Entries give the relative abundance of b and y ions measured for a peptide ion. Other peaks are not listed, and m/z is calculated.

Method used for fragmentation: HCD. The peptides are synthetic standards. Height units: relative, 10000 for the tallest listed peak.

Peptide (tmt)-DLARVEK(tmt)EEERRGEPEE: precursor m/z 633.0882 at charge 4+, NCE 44
> 148.06:2700 (y1)
> 277.10:400 (y2)
> 343.21:2500 (b4 2+)
> 345.20:10000 (b1)
> 374.16:3301 (y3)
> 392.75:500 (b5 2+)
> 436.71:2700 (y7 2+)
> 457.27:1000 (b6 2+)
> 458.28:4199 (b2)
> 467.28:500 (b8 3+)
> 501.24:1801 (y8 2+)
> 510.30:1000 (b9 3+)
> 529.32:2900 (b3)
> 553.31:1200 (b10 3+)
> 565.76:700 (y9 2+)
> 605.34:1000 (b11 3+)
> 716.32:700 (y6)
> 729.05:700 (y16 3+)
> 764.94:600 (b9 2+)
> 829.46:500 (b10 2+)
> 913.53:500 (b6)

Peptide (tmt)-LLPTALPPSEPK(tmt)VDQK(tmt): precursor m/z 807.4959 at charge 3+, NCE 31
> 343.25:3201 (b1)
> 376.28:600 (y1)
> 456.34:6201 (b2)
> 504.33:2000 (y2)
> 586.87:3999 (y6 2+)
> 619.36:400 (y3)
> 651.40:300 (y7 2+)
> 654.44:400 (b4)
> 694.91:200 (y8 2+)
> 718.43:300 (y4)
> 725.48:1899 (b5)
> 743.44:600 (y9 2+)
> 791.96:10000 (y10 2+)
> 838.56:4099 (b6)
> 848.51:900 (y11 2+)
> 852.03:300 (b12 2+)
> 884.02:300 (y12 2+)
> 901.56:100 (b13 2+)
> 934.55:200 (y13 2+)
> 959.08:1400 (b14 2+)
> 983.07:4500 (y14 2+)
> 1023.11:100 (b15 2+)
> 1039.62:1000 (y15 2+)
> 1075.69:100 (y5)
> 1172.74:1000 (y6)
> 1248.74:700 (b10)
> 1301.78:100 (y7)
> 1388.81:300 (y8)
> 1485.87:800 (y9)
> 1582.92:1700 (y10)

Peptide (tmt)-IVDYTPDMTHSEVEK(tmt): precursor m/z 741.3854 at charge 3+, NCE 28
> 343.25:1500 (b1)
> 376.28:1801 (y1)
> 442.32:1000 (b2)
> 479.26:7402 (y6 2+)
> 505.32:4199 (y2)
> 529.79:2000 (y7 2+)
> 557.35:3101 (b3)
> 595.31:4099 (y8 2+)
> 604.39:4299 (y3)
> 701.35:4099 (y10 2+)
> 701.85:5601 (b10 2+)
> 720.41:1500 (b4)
> 733.43:5000 (y4)
> 745.36:5098 (b11 2+)
> 751.87:500 (y11 2+)
> 809.88:4500 (b12 2+)
> 820.46:10000 (y5)
> 821.46:7300 (b5)
> 833.40:2200 (y12 2+)
> 859.42:2700 (b13 2+)
> 923.94:800 (b14 2+)
> 940.45:1100 (y14 2+)
> 957.52:2200 (y6)
> 1033.54:4800 (b7)
> 1058.57:600 (y7)
> 1164.58:1300 (b8)
> 1265.63:3999 (b9)
> 1402.69:400 (b10)

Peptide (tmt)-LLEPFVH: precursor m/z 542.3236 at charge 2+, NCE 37
> 156.08:10000 (y1)
> 255.15:1300 (y2)
> 343.25:1801 (b1)
> 456.34:1801 (b2)
> 499.27:400 (y4)
> 585.38:5898 (b3)
> 682.43:1000 (b4)
> 829.50:2600 (b5)
> 928.57:500 (b6)

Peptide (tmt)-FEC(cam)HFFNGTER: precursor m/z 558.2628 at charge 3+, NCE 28
> 175.12:1300 (y1)
> 377.24:200 (b1)
> 402.19:10000 (b4 2+)
> 405.21:100 (y3)
> 435.71:300 (y7 2+)
> 462.23:2000 (y4)
> 475.72:4099 (b5 2+)
> 504.24:700 (y8 2+)
> 506.28:1500 (b2)
> 549.26:900 (b6 2+)
> 576.27:2700 (y5)
> 584.25:900 (y9 2+)
> 606.28:500 (b7 2+)
> 634.79:200 (b8 2+)
> 666.31:2200 (b3)
> 723.34:3899 (y6)
> 749.83:200 (b10 2+)
> 803.37:1000 (b4)
> 870.41:2000 (y7)

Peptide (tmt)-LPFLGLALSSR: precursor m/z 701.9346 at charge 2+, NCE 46
> 175.12:6172 (y1)
> 262.15:2715 (y2)
> 343.25:10000 (b1)
> 349.18:1482 (y3)
> 440.31:1111 (b2)
> 462.27:1235 (y4)
> 533.30:1482 (y5)
> 587.38:3086 (b3)
> 646.39:617 (y6)
> 700.46:988 (b4)
> 703.41:2346 (y7)
> 757.48:4814 (b5)
> 816.49:1729 (y8)
> 870.57:1111 (b6)
> 941.60:494 (b7)
> 963.56:1111 (y9)
> 1060.61:4939 (y10)

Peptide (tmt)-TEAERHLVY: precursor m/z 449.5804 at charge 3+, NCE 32
> 182.08:1500 (y1)
> 281.15:300 (y2)
> 331.22:100 (b1)
> 408.72:2700 (y6 2+)
> 460.26:400 (b2)
> 477.25:10000 (b6 2+)
> 531.30:200 (b3)
> 533.80:7798 (b7 2+)
> 583.33:1600 (b8 2+)
> 660.34:400 (b4)
> 816.44:800 (b5)
> 953.50:200 (b6)

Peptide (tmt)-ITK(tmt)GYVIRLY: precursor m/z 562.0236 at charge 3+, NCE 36
> 182.08:1200 (y1)
> 295.17:800 (y2)
> 343.25:2000 (b1)
> 401.28:700 (b3 2+)
> 429.79:1500 (b4 2+)
> 444.30:400 (b2)
> 451.27:700 (y3)
> 511.33:5498 (b5 2+)
> 560.86:10000 (b6 2+)
> 564.35:500 (y4)
> 617.40:4500 (b7 2+)
> 620.88:900 (y8 2+)
> 663.42:700 (y5)
> 671.41:5601 (y9 2+)
> 826.48:500 (y6)
> 883.50:1600 (y7)

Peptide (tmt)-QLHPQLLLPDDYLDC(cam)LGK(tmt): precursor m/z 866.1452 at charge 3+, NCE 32
> 304.69:300 (b3 2+)
> 353.22:200 (b4 2+)
> 353.71:100 (y4 2+)
> 358.23:200 (b1)
> 376.28:700 (y1)
> 417.25:5000 (b5 2+)
> 433.30:3501 (y2)
> 471.31:700 (b2)
> 473.79:9399 (b6 2+)
> 530.33:10000 (b7 2+)
> 546.38:1300 (y3)
> 586.87:3201 (b8 2+)
> 608.37:4199 (b3)
> 692.91:200 (b10 2+)
> 705.42:100 (b4)
> 706.41:2200 (y4)
> 712.85:1400 (y10 2+)
> 750.42:1100 (b11 2+)
> 769.39:300 (y11 2+)
> 821.44:2900 (y5)
> 831.96:600 (b12 2+)
> 833.48:300 (b5)
> 888.50:300 (b13 2+)
> 934.52:1200 (y6)
> 946.01:500 (b14 2+)
> 1026.03:100 (b15 2+)
> 1059.65:1200 (b7)
> 1097.59:700 (y7)
> 1172.74:1899 (b8)
> 1212.61:500 (y8)
> 1327.64:300 (y9)
> 1424.69:4900 (y10)
> 1537.78:500 (y11)
> 1650.86:200 (y12)

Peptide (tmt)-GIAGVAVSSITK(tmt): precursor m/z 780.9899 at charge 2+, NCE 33
> 287.19:3899 (b1)
> 376.28:8198 (y1)
> 400.28:9302 (b2)
> 471.31:6802 (b3)
> 477.32:7998 (y2)
> 528.33:5698 (b4)
> 590.41:1801 (y3)
> 627.40:9302 (b5)
> 677.44:4299 (y4)
> 698.44:9199 (b6)
> 764.47:10000 (y5)
> 797.51:6899 (b7)
> 863.54:4800 (y6)
> 884.54:3000 (b8)
> 934.58:9502 (y7)
> 971.57:2000 (b9)
> 1033.65:1200 (y8)
> 1084.66:1500 (b10)
> 1090.67:4600 (y9)
> 1161.70:5000 (y10)
> 1185.70:1400 (b11)
> 1274.79:800 (y11)

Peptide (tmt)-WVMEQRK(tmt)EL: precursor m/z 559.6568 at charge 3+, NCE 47
> 132.10:600 (y1)
> 387.76:200 (y4 2+)
> 416.25:10000 (b1)
> 451.78:1500 (y5 2+)
> 515.32:9302 (b2)
> 530.28:200 (b6 2+)
> 581.83:300 (y7 2+)
> 618.40:1899 (y3)
> 631.36:800 (y8 2+)
> 646.36:3501 (b3)
> 775.40:1801 (b4)
> 903.46:600 (b5)
> 1059.56:200 (b6)
> 1162.65:400 (y7)
> 1261.71:300 (y8)